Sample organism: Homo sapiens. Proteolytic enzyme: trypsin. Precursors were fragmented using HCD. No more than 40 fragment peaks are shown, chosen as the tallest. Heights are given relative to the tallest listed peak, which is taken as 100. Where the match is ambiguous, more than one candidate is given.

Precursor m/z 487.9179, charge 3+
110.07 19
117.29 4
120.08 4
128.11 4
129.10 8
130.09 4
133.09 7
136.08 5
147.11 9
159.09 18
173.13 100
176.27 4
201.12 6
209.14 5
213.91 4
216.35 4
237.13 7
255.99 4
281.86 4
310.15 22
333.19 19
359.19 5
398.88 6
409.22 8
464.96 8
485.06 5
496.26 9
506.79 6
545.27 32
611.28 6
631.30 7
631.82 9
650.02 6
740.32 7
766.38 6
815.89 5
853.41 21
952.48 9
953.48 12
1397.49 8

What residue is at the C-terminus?
That is lysine (K).

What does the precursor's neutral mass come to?
1460.732 Da, which is the difference m/z − 1.00728 multiplied by 3.

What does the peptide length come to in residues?
Number of residues: 12.

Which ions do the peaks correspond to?
y1 = 147.11 | y2 = 333.19 | y3 = 496.26 | y4 = 611.28 | y5 = 740.32 | y6 = 853.41 | y7 = 952.48 | y8++ = 545.27 | b2 = 201.12 | y1-H2O = 129.10 | y1-NH3 = 130.09 | a2 = 173.13 | int(HV-CO) = 209.14 | int(HV) = 237.13 | int(TAH) = 310.15 | int(TAHV) = 409.22 | H immonium = 110.07 | Y immonium = 136.08 | W immonium = 159.09

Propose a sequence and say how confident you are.
1. SLTAHVIEN[+0.9840]YWK (confidence 99%)

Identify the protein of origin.
Serine/threonine-protein phosphatase 4 regulatory subunit 3A (PPP4R3A, Q6IN85), residues 615 to 626.

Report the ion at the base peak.
The signal at m/z 173.13 is annotated a2: the first 2 residues (SL), charge 1+, minus CO.